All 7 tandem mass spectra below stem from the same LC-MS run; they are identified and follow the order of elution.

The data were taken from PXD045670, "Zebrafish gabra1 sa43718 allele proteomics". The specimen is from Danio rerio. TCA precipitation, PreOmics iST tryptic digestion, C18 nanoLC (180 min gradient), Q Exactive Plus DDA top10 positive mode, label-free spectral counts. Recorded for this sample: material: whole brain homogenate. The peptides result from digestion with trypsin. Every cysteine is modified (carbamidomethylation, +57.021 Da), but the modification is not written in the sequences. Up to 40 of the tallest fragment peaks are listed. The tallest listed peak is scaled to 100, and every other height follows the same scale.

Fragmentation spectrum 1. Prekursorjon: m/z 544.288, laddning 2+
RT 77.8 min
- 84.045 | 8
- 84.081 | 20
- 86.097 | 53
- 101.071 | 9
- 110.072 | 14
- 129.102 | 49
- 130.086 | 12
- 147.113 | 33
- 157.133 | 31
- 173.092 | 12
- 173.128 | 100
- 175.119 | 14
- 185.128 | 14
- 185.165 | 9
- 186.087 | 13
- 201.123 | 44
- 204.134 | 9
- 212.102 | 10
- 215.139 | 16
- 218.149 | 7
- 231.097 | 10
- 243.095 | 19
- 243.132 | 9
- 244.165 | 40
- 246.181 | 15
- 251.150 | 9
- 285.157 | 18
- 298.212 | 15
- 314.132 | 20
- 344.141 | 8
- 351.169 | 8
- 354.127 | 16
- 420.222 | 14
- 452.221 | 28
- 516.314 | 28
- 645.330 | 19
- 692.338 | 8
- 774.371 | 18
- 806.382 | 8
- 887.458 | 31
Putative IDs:
1. TVLEAQQGNK, fairly confident
Matched intensity: 48%
Bonds covered: 4 of 9
Annotated peaks:
- 84.045 | 8 = E-H2O immonium
- 84.081 | 20 = K-NH3 immonium
- 86.097 | 53 = L/I immonium
- 101.071 | 9 = Q immonium
- 110.072 | 14 = unassigned
- 129.102 | 49 = y1-H2O
- 130.086 | 12 = y1-NH3
- 147.113 | 33 = y1
- 157.133 | 31 = unassigned
- 173.092 | 12 = unassigned
- 173.128 | 100 = a2
- 175.119 | 14 = unassigned
- 185.128 | 14 = unassigned
- 185.165 | 9 = unassigned
- 186.087 | 13 = unassigned
- 201.123 | 44 = b2
- 204.134 | 9 = unassigned
- 212.102 | 10 = unassigned
- 215.139 | 16 = unassigned
- 218.149 | 7 = unassigned
- 231.097 | 10 = unassigned
- 243.095 | 19 = unassigned
- 243.132 | 9 = unassigned
- 244.165 | 40 = unassigned
- 246.181 | 15 = unassigned
- 251.150 | 9 = unassigned
- 285.157 | 18 = unassigned
- 298.212 | 15 = unassigned
- 314.132 | 20 = unassigned
- 344.141 | 8 = unassigned
- 351.169 | 8 = unassigned
- 354.127 | 16 = unassigned
- 420.222 | 14 = unassigned
- 452.221 | 28 = unassigned
- 516.314 | 28 = unassigned
- 645.330 | 19 = y6
- 692.338 | 8 = unassigned
- 774.371 | 18 = y7
- 806.382 | 8 = unassigned
- 887.458 | 31 = y8

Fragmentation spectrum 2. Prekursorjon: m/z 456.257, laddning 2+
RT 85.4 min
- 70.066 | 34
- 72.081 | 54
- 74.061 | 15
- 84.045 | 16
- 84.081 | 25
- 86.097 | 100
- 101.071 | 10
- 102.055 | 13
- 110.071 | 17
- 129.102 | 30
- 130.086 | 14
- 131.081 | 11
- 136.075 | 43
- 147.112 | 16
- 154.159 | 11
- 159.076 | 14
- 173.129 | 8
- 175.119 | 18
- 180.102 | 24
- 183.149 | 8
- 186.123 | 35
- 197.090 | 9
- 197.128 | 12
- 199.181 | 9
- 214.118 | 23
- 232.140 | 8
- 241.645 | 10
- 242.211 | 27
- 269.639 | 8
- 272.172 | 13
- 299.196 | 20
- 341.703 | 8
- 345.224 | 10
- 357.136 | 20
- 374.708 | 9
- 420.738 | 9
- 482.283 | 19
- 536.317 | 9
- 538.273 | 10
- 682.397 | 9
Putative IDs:
1. ASASLHLGR, confident
Matched intensity: 31%
Bonds covered: 7 of 8
Annotated peaks:
- 70.066 | 34 = unassigned
- 72.081 | 54 = unassigned
- 74.061 | 15 = unassigned
- 84.045 | 16 = unassigned
- 84.081 | 25 = unassigned
- 86.097 | 100 = L/I immonium
- 101.071 | 10 = unassigned
- 102.055 | 13 = unassigned
- 110.071 | 17 = H immonium
- 129.102 | 30 = unassigned
- 130.086 | 14 = unassigned
- 131.081 | 11 = a2
- 136.075 | 43 = unassigned
- 147.112 | 16 = unassigned
- 154.159 | 11 = unassigned
- 159.076 | 14 = b2
- 173.129 | 8 = unassigned
- 175.119 | 18 = y1
- 180.102 | 24 = unassigned
- 183.149 | 8 = unassigned
- 186.123 | 35 = unassigned
- 197.090 | 9 = unassigned
- 197.128 | 12 = unassigned
- 199.181 | 9 = unassigned
- 214.118 | 23 = unassigned
- 232.140 | 8 = y2
- 241.645 | 10 = y4++
- 242.211 | 27 = unassigned
- 269.639 | 8 = unassigned
- 272.172 | 13 = unassigned
- 299.196 | 20 = unassigned
- 341.703 | 8 = y6++
- 345.224 | 10 = y3
- 357.136 | 20 = unassigned
- 374.708 | 9 = unassigned
- 420.738 | 9 = y8++
- 482.283 | 19 = y4
- 536.317 | 9 = unassigned
- 538.273 | 10 = unassigned
- 682.397 | 9 = y6

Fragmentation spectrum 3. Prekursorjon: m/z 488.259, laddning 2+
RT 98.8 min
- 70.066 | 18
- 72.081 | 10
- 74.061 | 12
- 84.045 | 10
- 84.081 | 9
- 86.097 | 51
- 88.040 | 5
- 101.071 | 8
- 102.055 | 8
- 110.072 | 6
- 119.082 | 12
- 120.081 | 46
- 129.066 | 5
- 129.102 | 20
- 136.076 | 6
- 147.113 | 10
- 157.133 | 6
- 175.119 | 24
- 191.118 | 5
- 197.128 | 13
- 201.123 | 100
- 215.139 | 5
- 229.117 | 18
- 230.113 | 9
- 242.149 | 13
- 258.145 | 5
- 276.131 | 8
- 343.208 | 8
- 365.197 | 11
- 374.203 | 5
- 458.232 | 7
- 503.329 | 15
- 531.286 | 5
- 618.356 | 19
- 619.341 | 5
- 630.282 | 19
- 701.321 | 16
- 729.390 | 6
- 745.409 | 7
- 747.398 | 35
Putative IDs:
1. DIEDSIKR, confident
Matched intensity: 53%
Bonds covered: 4 of 7
Annotated peaks:
- 70.066 | 18 = unassigned
- 72.081 | 10 = unassigned
- 74.061 | 12 = unassigned
- 84.045 | 10 = E-H2O immonium
- 84.081 | 9 = K-NH3 immonium
- 86.097 | 51 = L/I immonium
- 88.040 | 5 = a1
- 101.071 | 8 = unassigned
- 102.055 | 8 = E immonium
- 110.072 | 6 = unassigned
- 119.082 | 12 = unassigned
- 120.081 | 46 = unassigned
- 129.066 | 5 = unassigned
- 129.102 | 20 = unassigned
- 136.076 | 6 = unassigned
- 147.113 | 10 = unassigned
- 157.133 | 6 = unassigned
- 175.119 | 24 = y1
- 191.118 | 5 = unassigned
- 197.128 | 13 = unassigned
- 201.123 | 100 = a2
- 215.139 | 5 = unassigned
- 229.117 | 18 = b2
- 230.113 | 9 = unassigned
- 242.149 | 13 = unassigned
- 258.145 | 5 = unassigned
- 276.131 | 8 = unassigned
- 343.208 | 8 = unassigned
- 365.197 | 11 = y6-H2O++
- 374.203 | 5 = y6++
- 458.232 | 7 = unassigned
- 503.329 | 15 = y4
- 531.286 | 5 = unassigned
- 618.356 | 19 = y5
- 619.341 | 5 = unassigned
- 630.282 | 19 = unassigned
- 701.321 | 16 = unassigned
- 729.390 | 6 = y6-H2O
- 745.409 | 7 = unassigned
- 747.398 | 35 = y6

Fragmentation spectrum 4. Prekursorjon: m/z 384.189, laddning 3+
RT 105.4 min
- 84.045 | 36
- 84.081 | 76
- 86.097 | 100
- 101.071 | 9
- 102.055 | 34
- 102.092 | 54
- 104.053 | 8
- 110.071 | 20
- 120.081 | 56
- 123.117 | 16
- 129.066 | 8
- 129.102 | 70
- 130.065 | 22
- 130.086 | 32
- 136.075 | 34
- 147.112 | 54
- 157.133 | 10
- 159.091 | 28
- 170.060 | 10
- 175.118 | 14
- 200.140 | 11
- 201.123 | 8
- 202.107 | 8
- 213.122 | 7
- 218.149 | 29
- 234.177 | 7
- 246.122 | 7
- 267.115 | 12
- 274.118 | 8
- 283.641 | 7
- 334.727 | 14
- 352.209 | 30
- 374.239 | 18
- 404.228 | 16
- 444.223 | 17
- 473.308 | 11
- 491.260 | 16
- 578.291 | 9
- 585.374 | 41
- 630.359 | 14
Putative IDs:
1. KWEESSWAK, confident
Matched intensity: 44%
Bonds covered: 6 of 8
Annotated peaks:
- 84.045 | 36 = E-H2O immonium
- 84.081 | 76 = K-NH3 immonium
- 86.097 | 100 = unassigned
- 101.071 | 9 = unassigned
- 102.055 | 34 = E immonium
- 102.092 | 54 = unassigned
- 104.053 | 8 = unassigned
- 110.071 | 20 = unassigned
- 120.081 | 56 = unassigned
- 123.117 | 16 = unassigned
- 129.066 | 8 = unassigned
- 129.102 | 70 = y1-H2O
- 130.065 | 22 = unassigned
- 130.086 | 32 = y1-NH3
- 136.075 | 34 = unassigned
- 147.112 | 54 = y1
- 157.133 | 10 = unassigned
- 159.091 | 28 = W immonium
- 170.060 | 10 = unassigned
- 175.118 | 14 = unassigned
- 200.140 | 11 = y2-H2O
- 201.123 | 8 = y2-NH3
- 202.107 | 8 = unassigned
- 213.122 | 7 = unassigned
- 218.149 | 29 = y2
- 234.177 | 7 = unassigned
- 246.122 | 7 = unassigned
- 267.115 | 12 = unassigned
- 274.118 | 8 = unassigned
- 283.641 | 7 = unassigned
- 334.727 | 14 = unassigned
- 352.209 | 30 = unassigned
- 374.239 | 18 = unassigned
- 404.228 | 16 = y3
- 444.223 | 17 = b3
- 473.308 | 11 = unassigned
- 491.260 | 16 = y4
- 578.291 | 9 = y5
- 585.374 | 41 = unassigned
- 630.359 | 14 = unassigned

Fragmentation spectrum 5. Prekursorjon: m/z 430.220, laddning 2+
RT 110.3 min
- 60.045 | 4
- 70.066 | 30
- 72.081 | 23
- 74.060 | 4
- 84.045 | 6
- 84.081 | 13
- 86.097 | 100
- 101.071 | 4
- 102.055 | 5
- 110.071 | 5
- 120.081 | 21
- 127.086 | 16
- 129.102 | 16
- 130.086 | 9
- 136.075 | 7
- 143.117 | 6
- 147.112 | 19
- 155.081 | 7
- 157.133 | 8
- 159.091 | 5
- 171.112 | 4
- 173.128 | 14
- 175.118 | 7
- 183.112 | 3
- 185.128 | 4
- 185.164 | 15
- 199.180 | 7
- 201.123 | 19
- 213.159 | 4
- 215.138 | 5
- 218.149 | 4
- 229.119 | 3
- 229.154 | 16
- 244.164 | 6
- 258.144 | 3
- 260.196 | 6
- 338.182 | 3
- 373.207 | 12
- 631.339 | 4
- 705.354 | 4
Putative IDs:
1. GPSVDWAK, fairly confident
Matched intensity: 37%
Bonds covered: 3 of 7
Annotated peaks:
- 60.045 | 4 = S immonium
- 70.066 | 30 = P immonium
- 72.081 | 23 = V immonium
- 74.060 | 4 = unassigned
- 84.045 | 6 = unassigned
- 84.081 | 13 = K-NH3 immonium
- 86.097 | 100 = unassigned
- 101.071 | 4 = unassigned
- 102.055 | 5 = unassigned
- 110.071 | 5 = unassigned
- 120.081 | 21 = unassigned
- 127.086 | 16 = a2
- 129.102 | 16 = y1-H2O
- 130.086 | 9 = y1-NH3
- 136.075 | 7 = unassigned
- 143.117 | 6 = unassigned
- 147.112 | 19 = y1
- 155.081 | 7 = b2
- 157.133 | 8 = unassigned
- 159.091 | 5 = W immonium
- 171.112 | 4 = unassigned
- 173.128 | 14 = unassigned
- 175.118 | 7 = unassigned
- 183.112 | 3 = unassigned
- 185.128 | 4 = unassigned
- 185.164 | 15 = unassigned
- 199.180 | 7 = unassigned
- 201.123 | 19 = y2-NH3
- 213.159 | 4 = unassigned
- 215.138 | 5 = unassigned
- 218.149 | 4 = y2
- 229.119 | 3 = unassigned
- 229.154 | 16 = unassigned
- 244.164 | 6 = unassigned
- 258.144 | 3 = unassigned
- 260.196 | 6 = unassigned
- 338.182 | 3 = unassigned
- 373.207 | 12 = unassigned
- 631.339 | 4 = unassigned
- 705.354 | 4 = y6

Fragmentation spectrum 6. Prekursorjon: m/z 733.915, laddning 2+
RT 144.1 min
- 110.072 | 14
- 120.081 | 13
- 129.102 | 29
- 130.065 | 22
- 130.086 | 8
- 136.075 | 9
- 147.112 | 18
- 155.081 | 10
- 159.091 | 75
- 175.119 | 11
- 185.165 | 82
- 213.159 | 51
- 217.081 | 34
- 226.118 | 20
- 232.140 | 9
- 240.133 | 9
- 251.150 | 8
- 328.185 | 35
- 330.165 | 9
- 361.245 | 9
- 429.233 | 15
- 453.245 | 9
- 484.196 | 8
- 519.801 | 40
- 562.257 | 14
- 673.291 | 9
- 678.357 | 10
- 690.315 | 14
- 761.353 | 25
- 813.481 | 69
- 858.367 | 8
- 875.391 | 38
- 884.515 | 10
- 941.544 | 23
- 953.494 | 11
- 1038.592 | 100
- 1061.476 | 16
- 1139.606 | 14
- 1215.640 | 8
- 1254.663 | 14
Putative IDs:
1. VLDTPGAPQNLTIK, confident
Matched intensity: 63%
Bonds covered: 8 of 13
Annotated peaks:
- 110.072 | 14 = unassigned
- 120.081 | 13 = unassigned
- 129.102 | 29 = y1-H2O
- 130.065 | 22 = unassigned
- 130.086 | 8 = y1-NH3
- 136.075 | 9 = unassigned
- 147.112 | 18 = y1
- 155.081 | 10 = int(PG)
- 159.091 | 75 = unassigned
- 175.119 | 11 = unassigned
- 185.165 | 82 = a2
- 213.159 | 51 = b2
- 217.081 | 34 = int(DT)
- 226.118 | 20 = int(PQ)
- 232.140 | 9 = unassigned
- 240.133 | 9 = unassigned
- 251.150 | 8 = unassigned
- 328.185 | 35 = b3
- 330.165 | 9 = int(LDT)
- 361.245 | 9 = y3
- 429.233 | 15 = b4
- 453.245 | 9 = int(PQNL)
- 484.196 | 8 = unassigned
- 519.801 | 40 = y10++
- 562.257 | 14 = unassigned
- 673.291 | 9 = unassigned
- 678.357 | 10 = unassigned
- 690.315 | 14 = unassigned
- 761.353 | 25 = unassigned
- 813.481 | 69 = y7
- 858.367 | 8 = unassigned
- 875.391 | 38 = unassigned
- 884.515 | 10 = y8
- 941.544 | 23 = y9
- 953.494 | 11 = unassigned
- 1038.592 | 100 = y10
- 1061.476 | 16 = unassigned
- 1139.606 | 14 = unassigned
- 1215.640 | 8 = unassigned
- 1254.663 | 14 = y12
Likely also present: VLEKPEEQWWNAQNSEGR (3+, m/z 734.02): y1 = 175.119, y2 = 232.140, y5 = 562.257, y6 = 690.315, y7 = 761.353, y8 = 875.391, b8 = 953.494, y9 = 1061.476

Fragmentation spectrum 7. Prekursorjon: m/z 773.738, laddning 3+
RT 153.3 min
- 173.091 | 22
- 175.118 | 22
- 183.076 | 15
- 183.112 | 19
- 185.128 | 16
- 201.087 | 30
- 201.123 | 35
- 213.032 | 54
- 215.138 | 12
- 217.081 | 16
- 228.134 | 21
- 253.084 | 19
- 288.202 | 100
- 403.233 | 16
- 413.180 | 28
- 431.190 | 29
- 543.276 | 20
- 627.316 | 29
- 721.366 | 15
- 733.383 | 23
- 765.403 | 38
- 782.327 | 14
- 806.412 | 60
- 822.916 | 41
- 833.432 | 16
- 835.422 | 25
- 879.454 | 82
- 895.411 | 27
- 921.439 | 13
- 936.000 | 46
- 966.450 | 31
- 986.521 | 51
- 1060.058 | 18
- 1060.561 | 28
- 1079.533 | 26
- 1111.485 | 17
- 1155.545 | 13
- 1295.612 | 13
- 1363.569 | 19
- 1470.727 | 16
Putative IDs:
1. EAFTIIDQNRDGIISKDDLR, confident
Matched intensity: 55%
Bonds covered: 10 of 19
Annotated peaks:
- 173.091 | 22 = a2
- 175.118 | 22 = y1
- 183.076 | 15 = b2-H2O
- 183.112 | 19 = int(IS-H2O)
- 185.128 | 16 = unassigned
- 201.087 | 30 = b2
- 201.123 | 35 = int(IS)
- 213.032 | 54 = unassigned
- 215.138 | 12 = int(TI)
- 217.081 | 16 = unassigned
- 228.134 | 21 = unassigned
- 253.084 | 19 = unassigned
- 288.202 | 100 = y2
- 403.233 | 16 = y3
- 413.180 | 28 = unassigned
- 431.190 | 29 = b4-H2O
- 543.276 | 20 = unassigned
- 627.316 | 29 = unassigned
- 721.366 | 15 = unassigned
- 733.383 | 23 = y6
- 765.403 | 38 = y13++
- 782.327 | 14 = unassigned
- 806.412 | 60 = unassigned
- 822.916 | 41 = y14++
- 833.432 | 16 = unassigned
- 835.422 | 25 = unassigned
- 879.454 | 82 = y15++
- 895.411 | 27 = unassigned
- 921.439 | 13 = unassigned
- 936.000 | 46 = y16++
- 966.450 | 31 = unassigned
- 986.521 | 51 = y17++
- 1060.058 | 18 = y18++
- 1060.561 | 28 = y18++ 13C
- 1079.533 | 26 = unassigned
- 1111.485 | 17 = unassigned
- 1155.545 | 13 = unassigned
- 1295.612 | 13 = unassigned
- 1363.569 | 19 = unassigned
- 1470.727 | 16 = unassigned
Likely also present: GAVYSFDPVGSYQR (2+, m/z 773.37): b3 = 228.134, y7 = 806.412, y8 = 921.439, y10 = 1155.545